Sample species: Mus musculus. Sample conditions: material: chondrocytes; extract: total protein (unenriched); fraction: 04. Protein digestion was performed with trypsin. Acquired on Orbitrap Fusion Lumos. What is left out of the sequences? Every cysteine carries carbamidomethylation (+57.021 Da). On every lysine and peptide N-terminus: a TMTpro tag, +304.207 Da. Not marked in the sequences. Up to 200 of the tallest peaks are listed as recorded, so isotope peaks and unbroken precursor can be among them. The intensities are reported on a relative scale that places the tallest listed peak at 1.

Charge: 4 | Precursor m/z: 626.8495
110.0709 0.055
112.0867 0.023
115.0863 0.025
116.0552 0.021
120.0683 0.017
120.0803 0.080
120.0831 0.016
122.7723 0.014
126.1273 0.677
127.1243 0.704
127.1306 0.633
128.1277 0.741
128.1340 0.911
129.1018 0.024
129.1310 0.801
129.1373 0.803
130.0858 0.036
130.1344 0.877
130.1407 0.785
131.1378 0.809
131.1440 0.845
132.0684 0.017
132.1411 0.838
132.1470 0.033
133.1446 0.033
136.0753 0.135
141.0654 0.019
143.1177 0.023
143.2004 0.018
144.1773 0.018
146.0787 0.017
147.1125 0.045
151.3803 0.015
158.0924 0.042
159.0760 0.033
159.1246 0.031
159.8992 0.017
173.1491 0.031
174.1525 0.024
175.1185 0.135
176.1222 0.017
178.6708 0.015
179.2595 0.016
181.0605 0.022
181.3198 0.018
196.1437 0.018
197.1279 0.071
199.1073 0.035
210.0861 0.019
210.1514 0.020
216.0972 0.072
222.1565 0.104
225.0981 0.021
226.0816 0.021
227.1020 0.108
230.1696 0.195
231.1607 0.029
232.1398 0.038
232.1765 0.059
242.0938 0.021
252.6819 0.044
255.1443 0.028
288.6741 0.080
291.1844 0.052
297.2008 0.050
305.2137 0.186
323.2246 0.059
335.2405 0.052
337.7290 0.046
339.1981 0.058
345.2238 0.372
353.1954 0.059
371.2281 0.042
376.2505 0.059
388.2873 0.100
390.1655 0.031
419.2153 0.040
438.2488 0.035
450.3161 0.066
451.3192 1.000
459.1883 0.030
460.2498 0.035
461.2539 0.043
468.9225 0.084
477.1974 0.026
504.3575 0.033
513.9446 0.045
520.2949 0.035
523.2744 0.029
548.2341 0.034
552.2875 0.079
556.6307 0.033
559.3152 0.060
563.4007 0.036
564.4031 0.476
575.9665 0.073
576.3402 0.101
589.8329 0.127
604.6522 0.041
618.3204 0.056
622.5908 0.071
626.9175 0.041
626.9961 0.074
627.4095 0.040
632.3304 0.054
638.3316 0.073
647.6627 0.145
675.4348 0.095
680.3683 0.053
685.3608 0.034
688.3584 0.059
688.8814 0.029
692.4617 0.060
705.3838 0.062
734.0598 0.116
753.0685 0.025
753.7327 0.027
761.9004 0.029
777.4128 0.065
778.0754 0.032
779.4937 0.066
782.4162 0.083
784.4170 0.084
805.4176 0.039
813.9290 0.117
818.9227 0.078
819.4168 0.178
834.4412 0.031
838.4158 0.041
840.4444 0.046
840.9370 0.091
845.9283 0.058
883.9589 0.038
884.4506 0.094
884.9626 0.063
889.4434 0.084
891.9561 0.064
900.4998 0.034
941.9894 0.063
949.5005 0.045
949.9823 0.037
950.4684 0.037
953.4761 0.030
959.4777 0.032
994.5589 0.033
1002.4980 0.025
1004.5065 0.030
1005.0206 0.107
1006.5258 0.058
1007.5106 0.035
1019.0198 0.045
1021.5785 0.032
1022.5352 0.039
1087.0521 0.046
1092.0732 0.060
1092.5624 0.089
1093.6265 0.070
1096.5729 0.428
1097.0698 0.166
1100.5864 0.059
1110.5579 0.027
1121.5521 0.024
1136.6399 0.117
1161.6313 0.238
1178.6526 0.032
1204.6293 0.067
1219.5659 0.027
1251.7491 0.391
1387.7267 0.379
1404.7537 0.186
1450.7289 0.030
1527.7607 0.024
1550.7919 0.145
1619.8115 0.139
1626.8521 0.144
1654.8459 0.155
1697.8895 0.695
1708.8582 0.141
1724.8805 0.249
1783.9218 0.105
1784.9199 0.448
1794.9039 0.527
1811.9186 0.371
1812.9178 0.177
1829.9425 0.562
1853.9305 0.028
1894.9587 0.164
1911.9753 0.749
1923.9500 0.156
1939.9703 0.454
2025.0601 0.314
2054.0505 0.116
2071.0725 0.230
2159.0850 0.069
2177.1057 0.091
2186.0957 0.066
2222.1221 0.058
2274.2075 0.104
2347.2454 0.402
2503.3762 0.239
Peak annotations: 451.3192 (y1 +K), 564.4031 (y2 +L), 692.4617 (y3 +Q), 779.4937 (y4 +S), 900.4998 (y13^2), 1022.5352 (y15^2 +DE), 231.1607 (b1^2 +R), 576.3402 (b2 +D), 288.6741 (b2^2), 705.3838 (b3 +E), 353.1954 (b3^2), 438.2488 (b5^2 +LG), 1178.6526 (b7 +FR), 589.8329 (b7^2), 1404.7537 (b9 +PE), 468.9225 (b9^3), 784.4170 (b10^2 +Y), 523.2744 (b10^3), 1654.8459 (b11 +S), 552.2875 (b11^3), 575.9665 (b12^3 +A), 647.6627 (b14^3 +SQ), 2054.0505 (b15 +L), 685.3608 (b15^3), 675.4348 (y3-NH3), 559.3152 (b2-NH3), 688.3584 (b3-NH3), 1161.6313 (b7-NH3), 1387.7267 (b9-NH3), 1550.7919 (b10-NH3), 818.9227 (b11-H2O^2), 819.4168 (b11-NH3^2), 1708.8582 (b12-NH3), 1794.9039 (b13-H2O), 1923.9500 (b14-NH3), 1019.0198 (b15-NH3^2), 1626.8521 (a11), 622.5908 (prec-NH3^4), 390.1655 (internal PEY), 477.1974 (internal PEYS), 548.2341 (internal PEYSA), 112.0867 (Imm-R-NH3), 120.0803 (Imm-F), 136.0753 (Imm-Y), 305.2137 (tag ion), 126.1273 (tag reporter), 127.1243 (tag reporter), 127.1306 (tag reporter), 128.1277 (tag reporter), 128.1340 (tag reporter), 129.1310 (tag reporter), 129.1373 (tag reporter), 130.1344 (tag reporter), 130.1407 (tag reporter), 131.1378 (tag reporter), 131.1440 (tag reporter), 132.1411 (tag reporter), 132.1470 (tag reporter), 133.1446 (tag reporter)
Hits: {"RDELGFRPEYSASQLK": "99%"}
Modified residues: only the fixed ones | Calculated monoisotopic mass: 2503.3680 Da | Intensity explained: 55% | Bonds covered: 12 of 15 | Organism: Mus musculus | Neutral mass: 2503.369 Da | Order taken from the database: L4-G5, F6-R7, P8-E9